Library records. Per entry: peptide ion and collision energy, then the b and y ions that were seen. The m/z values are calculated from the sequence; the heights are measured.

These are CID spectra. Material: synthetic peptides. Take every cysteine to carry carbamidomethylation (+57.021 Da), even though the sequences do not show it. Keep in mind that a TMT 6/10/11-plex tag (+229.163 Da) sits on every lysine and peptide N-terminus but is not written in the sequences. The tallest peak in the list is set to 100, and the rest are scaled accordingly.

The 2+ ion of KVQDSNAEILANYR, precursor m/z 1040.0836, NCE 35
452.2252 ; intensité 2 y_3+,
523.2623 ; intensité 4 y_4+,
587.4281 ; intensité 27 b_1+,
601.3507 ; intensité 5 b_7++,
636.3464 ; intensité 7 y_5+,
665.8720 ; intensité 19 b_8++,
686.4965 ; intensité 6 b_2+,
722.4140 ; intensité 15 b_9++,
749.4304 ; intensité 20 y_6+,
778.9561 ; intensité 7 b_10++,
814.5551 ; intensité 17 b_3+,
871.4961 ; intensité 8 b_12++,
878.4730 ; intensité 4 y_7+,
929.5820 ; intensité 95 b_4+,
949.5101 ; intensité 5 y_8+,
953.0277 ; intensité 9 b_13++,
1016.6141 ; intensité 5 b_5+,
1063.5531 ; intensité 5 y_9+,
1130.6570 ; intensité 6 b_6+,
1150.5851 ; intensité 100 y_10+,
1201.6941 ; intensité 5 b_7+,
1265.6121 ; intensité 10 y_11+,
1330.7367 ; intensité 20 b_8+,
1393.6707 ; intensité 10 y_12+,
1443.8208 ; intensité 8 b_9+,
1492.7390 ; intensité 19 y_13+,
1556.9048 ; intensité 7 b_10+,
1627.9419 ; intensité 3 b_11+,
1741.9849 ; intensité 3 b_12+,
1905.0482 ; intensité 5 b_13+

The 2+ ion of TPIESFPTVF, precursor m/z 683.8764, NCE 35
428.2707 ; intensité 6 b_2+,
463.2551 ; intensité 59 y_4+,
610.3235 ; intensité 29 y_5+,
670.3973 ; intensité 12 b_4+,
904.4977 ; intensité 100 b_6+

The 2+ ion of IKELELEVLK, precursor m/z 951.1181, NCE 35
343.2543 ; intensité 8 b_1+,
376.2757 ; intensité 67 y_1+,
489.3598 ; intensité 56 y_2+,
536.3444 ; intensité 6 b_5++,
588.4282 ; intensité 61 y_3+,
592.8864 ; intensité 6 b_6++,
657.4077 ; intensité 46 b_7++,
700.5121 ; intensité 29 b_2+,
706.9419 ; intensité 41 b_8++,
717.4708 ; intensité 30 y_4+,
763.4839 ; intensité 18 b_9++,
779.9946 ; intensité 64 y_9++,
829.5547 ; intensité 55 b_3+,
830.5549 ; intensité 64 y_5+,
959.5975 ; intensité 17 y_6+,
1071.6814 ; intensité 72 b_5+,
1072.6815 ; intensité 57 y_7+,
1184.7655 ; intensité 43 b_6+,
1201.7241 ; intensité 28 y_8+,
1313.8081 ; intensité 100 b_7+,
1412.8765 ; intensité 77 b_8+,
1525.9606 ; intensité 78 b_9+,
1558.9821 ; intensité 32 y_9+

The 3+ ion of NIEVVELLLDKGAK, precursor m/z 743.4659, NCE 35
344.2131 ; intensité 6 b_1+,
376.2757 ; intensité 34 y_1+,
431.2997 ; intensité 100 y_4++,
447.3128 ; intensité 4 y_2+,
457.2972 ; intensité 10 b_2+,
488.8132 ; intensité 32 y_5++,
504.3343 ; intensité 21 y_3+,
545.3552 ; intensité 10 y_6++,
586.3398 ; intensité 18 b_3+,
658.4393 ; intensité 22 y_8++,
685.4082 ; intensité 18 b_4+,
722.9606 ; intensité 47 y_9++,
772.4948 ; intensité 8 y_10++,
784.4766 ; intensité 12 b_5+,
822.0290 ; intensité 9 y_11++,
861.5922 ; intensité 8 y_4+,
863.0317 ; intensité 23 b_11++,
886.5503 ; intensité 15 y_12++,
891.5425 ; intensité 4 b_12++,
913.5192 ; intensité 15 b_6+,
927.0610 ; intensité 9 b_13++,
943.0923 ; intensité 8 y_13++,
976.6191 ; intensité 13 y_5+,
1026.6033 ; intensité 17 b_7+,
1089.7032 ; intensité 8 y_6+,
1139.6874 ; intensité 12 b_8+,
1252.7714 ; intensité 6 b_9+,
1367.7983 ; intensité 29 b_10+

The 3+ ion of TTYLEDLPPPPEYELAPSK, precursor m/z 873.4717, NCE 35
376.2757 ; intensité 9 y_1+,
463.3078 ; intensité 3 y_2+,
518.7974 ; intensité 1 y_7++,
560.3605 ; intensité 83 y_3+,
583.3187 ; intensité 1 y_8++,
595.3289 ; intensité 1 b_3+,
631.3976 ; intensité 16 y_4+,
680.3715 ; intensité 2 y_10++,
708.4130 ; intensité 2 b_4+,
728.8979 ; intensité 9 y_11++,
744.4817 ; intensité 6 y_5+,
777.4243 ; intensité 96 y_12++,
833.9663 ; intensité 3 y_13++,
837.4556 ; intensité 4 b_5+,
952.4825 ; intensité 5 b_6+,
1012.5431 ; intensité 1 y_16++,
1036.5876 ; intensité 2 y_7+,
1065.5665 ; intensité 100 b_7+,
1144.5986 ; intensité 1 y_18++,
1162.6193 ; intensité 9 b_8+,
1259.6721 ; intensité 2 b_9+,
1359.7357 ; intensité 1 y_10+,
1456.7885 ; intensité 2 y_11+

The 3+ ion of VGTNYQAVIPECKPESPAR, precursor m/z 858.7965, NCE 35
329.2386 ; intensité 8 b_1+,
343.2088 ; intensité 4 y_3+,
386.2601 ; intensité 5 b_2+,
430.2408 ; intensité 23 y_4+,
487.3078 ; intensité 6 b_3+,
507.3007 ; intensité 5 y_7++,
559.2834 ; intensité 3 y_5+,
587.3160 ; intensité 20 y_8++,
601.3507 ; intensité 41 b_4+,
651.8373 ; intensité 1 y_9++,
656.3362 ; intensité 23 y_6+,
756.9057 ; intensité 20 y_11++,
764.4140 ; intensité 18 b_5+,
806.4399 ; intensité 6 y_12++,
841.9585 ; intensité 13 y_13++,
892.4726 ; intensité 16 b_6+,
905.9878 ; intensité 3 y_14++,
960.0267 ; intensité 13 b_13++,
963.5097 ; intensité 44 b_7+,
987.5195 ; intensité 11 y_15++,
1008.5530 ; intensité 1 b_14++,
1013.5941 ; intensité 4 y_7+,
1044.5409 ; intensité 5 y_16++,
1062.5781 ; intensité 46 b_8+,
1073.0743 ; intensité 19 b_15++,
1095.0647 ; intensité 3 y_17++,
1116.5903 ; intensité 6 b_16++,
1123.5754 ; intensité 24 y_18++,
1165.1167 ; intensité 3 b_17++,
1173.6248 ; intensité 15 y_8+,
1175.6622 ; intensité 43 b_9+,
1200.6354 ; intensité 19 b_18++,
1302.6674 ; intensité 5 y_9+,
1399.7201 ; intensité 100 y_10+,
1401.7576 ; intensité 16 b_11+,
1512.8042 ; intensité 11 y_11+,
1561.7882 ; intensité 6 b_12+,
1611.8726 ; intensité 4 y_12+,
1682.9097 ; intensité 1 y_13+

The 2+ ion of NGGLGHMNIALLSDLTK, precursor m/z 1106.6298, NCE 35
344.2131 ; intensité 5 b_1+,
376.2757 ; intensité 24 y_1+,
401.2346 ; intensité 6 b_2+,
458.2561 ; intensité 16 b_3+,
477.3234 ; intensité 18 y_2+,
505.7556 ; intensité 2 b_8++,
545.3395 ; intensité 1 y_8++,
562.2976 ; intensité 5 b_9++,
571.3401 ; intensité 21 b_4+,
590.4075 ; intensité 100 y_3+,
597.8162 ; intensité 9 b_10++,
628.3616 ; intensité 21 b_5+,
654.3582 ; intensité 5 b_11++,
705.4344 ; intensité 22 y_4+,
710.9003 ; intensité 3 b_12++,
765.4205 ; intensité 41 b_6+,
792.4664 ; intensité 56 y_5+,
811.9297 ; intensité 6 b_14++,
821.4634 ; intensité 1 y_13++,
868.4717 ; intensité 8 b_15++,
878.0054 ; intensité 1 y_14++,
896.4610 ; intensité 24 b_7+,
905.5505 ; intensité 49 y_6+,
906.5162 ; intensité 25 y_15++,
918.9956 ; intensité 2 b_16++,
935.0269 ; intensité 10 y_16++,
1010.5039 ; intensité 42 b_8+,
1018.6346 ; intensité 42 y_7+,
1089.6716 ; intensité 81 y_8+,
1123.5880 ; intensité 30 b_9+,
1194.6251 ; intensité 38 b_10+,
1202.7557 ; intensité 19 y_9+,
1307.7091 ; intensité 37 b_11+,
1316.7987 ; intensité 34 y_10+,
1420.7932 ; intensité 31 b_12+,
1447.8391 ; intensité 30 y_11+,
1507.8252 ; intensité 3 b_13+,
1584.8981 ; intensité 13 y_12+,
1622.8522 ; intensité 51 b_14+,
1641.9196 ; intensité 16 y_13+,
1735.9363 ; intensité 7 b_15+,
1755.0037 ; intensité 3 y_14+,
1812.0250 ; intensité 2 y_15+,
1836.9839 ; intensité 4 b_16+,
1869.0465 ; intensité 5 y_16+